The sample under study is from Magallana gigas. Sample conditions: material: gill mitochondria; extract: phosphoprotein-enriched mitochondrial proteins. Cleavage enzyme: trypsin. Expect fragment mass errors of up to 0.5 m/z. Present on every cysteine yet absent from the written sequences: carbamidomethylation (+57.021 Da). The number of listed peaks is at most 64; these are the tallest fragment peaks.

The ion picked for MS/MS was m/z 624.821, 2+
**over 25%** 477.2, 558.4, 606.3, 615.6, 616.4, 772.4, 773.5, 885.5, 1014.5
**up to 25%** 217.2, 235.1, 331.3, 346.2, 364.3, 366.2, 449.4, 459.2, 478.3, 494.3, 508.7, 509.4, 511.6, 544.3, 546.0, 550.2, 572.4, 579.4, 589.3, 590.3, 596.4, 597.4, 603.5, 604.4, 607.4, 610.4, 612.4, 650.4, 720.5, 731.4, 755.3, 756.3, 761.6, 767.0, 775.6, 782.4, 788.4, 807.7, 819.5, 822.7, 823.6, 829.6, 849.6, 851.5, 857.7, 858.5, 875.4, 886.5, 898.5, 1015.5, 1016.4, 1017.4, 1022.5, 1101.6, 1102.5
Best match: FSELFMYALK, 99%
Molecular formula: C61H89N11O15S
Share of listed intensity explained: 51%
Backbone bonds with an ion: 7 of 9
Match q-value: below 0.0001
Fragment ions: b2-18 = 217.2; b2 = 235.1; y3 = 331.3; b3-18 = 346.2; b3 = 364.3; b4-18 = 459.2; b4 = 477.2; b4 M+1 = 478.3; y4 = 494.3; b5-18 = 606.3; parent-18^2 = 615.6; b6 = 755.3; y6 = 772.4; y6 M+1 = 773.5; y7 = 885.5; y7 M+1 = 886.5; y8 = 1014.5; y8 M+1 = 1015.5; y9 = 1101.6; b9 = 1102.5